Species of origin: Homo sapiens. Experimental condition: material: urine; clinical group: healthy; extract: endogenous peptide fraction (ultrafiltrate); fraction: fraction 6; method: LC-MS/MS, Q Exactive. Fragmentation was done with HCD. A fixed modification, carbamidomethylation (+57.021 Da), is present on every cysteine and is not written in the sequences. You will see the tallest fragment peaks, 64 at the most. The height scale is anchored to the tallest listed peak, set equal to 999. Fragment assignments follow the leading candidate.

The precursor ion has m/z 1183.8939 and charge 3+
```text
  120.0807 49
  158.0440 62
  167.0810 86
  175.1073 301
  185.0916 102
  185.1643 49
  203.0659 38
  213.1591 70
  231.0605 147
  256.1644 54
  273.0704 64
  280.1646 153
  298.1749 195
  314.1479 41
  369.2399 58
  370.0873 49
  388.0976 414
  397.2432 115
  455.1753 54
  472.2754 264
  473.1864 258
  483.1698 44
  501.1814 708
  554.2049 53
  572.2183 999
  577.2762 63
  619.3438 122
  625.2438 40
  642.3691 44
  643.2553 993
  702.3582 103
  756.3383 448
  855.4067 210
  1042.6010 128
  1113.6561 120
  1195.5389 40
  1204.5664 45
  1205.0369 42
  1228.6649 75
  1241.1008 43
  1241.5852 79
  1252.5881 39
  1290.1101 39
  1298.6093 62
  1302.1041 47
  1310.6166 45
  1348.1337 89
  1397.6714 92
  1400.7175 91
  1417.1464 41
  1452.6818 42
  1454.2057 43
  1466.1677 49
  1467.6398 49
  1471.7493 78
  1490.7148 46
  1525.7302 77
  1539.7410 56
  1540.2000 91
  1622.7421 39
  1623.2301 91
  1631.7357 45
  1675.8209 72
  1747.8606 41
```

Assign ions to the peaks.
immonium F 120.08; b1 158.04; internal PS-H2O 167.08; y2 175.11; internal PS 185.09; internal LV-CO 185.16; internal DD-CO 203.07; internal LV 213.16; internal DD 231.06; internal IAA 256.16; b2 273.07; internal PSI-H2O 280.16; internal PSI 298.17; b3-H2O 370.09; b3 388.10; internal PSIV 397.24; y5 472.28; a4 473.19; b4-H2O 483.17; b4 501.18; b5-H2O 554.20; b5 572.22; y6 619.34; b6-H2O 625.24; b6 643.26; b7 756.34; b8 855.41; y10 1042.60; y12 1228.66; y27++ 1348.13; y28++ 1397.67; y14 1400.72; y29++ 1454.21; b29++ 1466.17; y15 1471.75; b32-H2O++ 1622.74; b32-NH3++ 1623.23; b32++ 1631.74

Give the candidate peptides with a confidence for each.
(+42.01)-DDDIAALVVDNGSGMCKAGFAGDDAPRAVFPSIVG (0.99)

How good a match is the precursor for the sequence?
The expected m/z is 1183.8923, making the error +1.3 ppm.

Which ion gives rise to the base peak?
The peak at m/z 572.2183 is assigned to b5, which represents the first 5 residues (DDDIA), charge 1+.

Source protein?
Actin, cytoplasmic 1 (ACTB, P60709), residues 2 to 36.

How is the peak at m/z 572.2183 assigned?
At m/z 572.2183 the ion is b5, which denotes the first 5 residues (DDDIA), charge 1+.